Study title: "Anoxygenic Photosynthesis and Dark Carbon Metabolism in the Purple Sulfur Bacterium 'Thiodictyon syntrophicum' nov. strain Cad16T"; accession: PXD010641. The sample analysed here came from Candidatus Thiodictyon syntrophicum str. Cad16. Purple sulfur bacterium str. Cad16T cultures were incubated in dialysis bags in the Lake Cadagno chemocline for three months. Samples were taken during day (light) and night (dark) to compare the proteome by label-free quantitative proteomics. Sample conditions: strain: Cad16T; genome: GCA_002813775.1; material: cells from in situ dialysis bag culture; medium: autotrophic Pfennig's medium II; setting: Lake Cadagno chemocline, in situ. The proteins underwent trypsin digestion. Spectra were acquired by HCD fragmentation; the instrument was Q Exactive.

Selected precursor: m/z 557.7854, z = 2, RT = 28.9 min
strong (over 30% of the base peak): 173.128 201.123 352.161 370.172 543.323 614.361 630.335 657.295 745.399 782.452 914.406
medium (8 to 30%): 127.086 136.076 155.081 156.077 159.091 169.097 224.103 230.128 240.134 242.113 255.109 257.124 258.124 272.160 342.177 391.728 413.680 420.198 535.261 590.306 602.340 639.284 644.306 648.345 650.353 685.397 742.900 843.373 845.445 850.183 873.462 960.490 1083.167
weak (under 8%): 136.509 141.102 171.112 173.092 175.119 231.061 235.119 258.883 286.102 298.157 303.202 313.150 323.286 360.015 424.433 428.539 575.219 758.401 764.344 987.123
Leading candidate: GPSGAPIGGPAHP, probability 90%
Mods: none
Theoretical neutral mass: 1113.5567 Da
Intensity explained: 23%
From protein: Magnesium protoporphyrin IX methyltransferase (THSYN_31415, A0A2K8UIN1)
Measured neutral mass: 1113.556 Da
Interpreted peaks:
535.261,y6+
648.345,y7+
745.399,y8+
873.462,y10+
960.490,y11+
155.081,b2+
242.113,b3+
370.172,b5+
235.119,y2-H2O+
224.103,b3-H2O+
352.161,b5-H2O+
127.086,a2+
342.177,a5+
313.150,int PSGA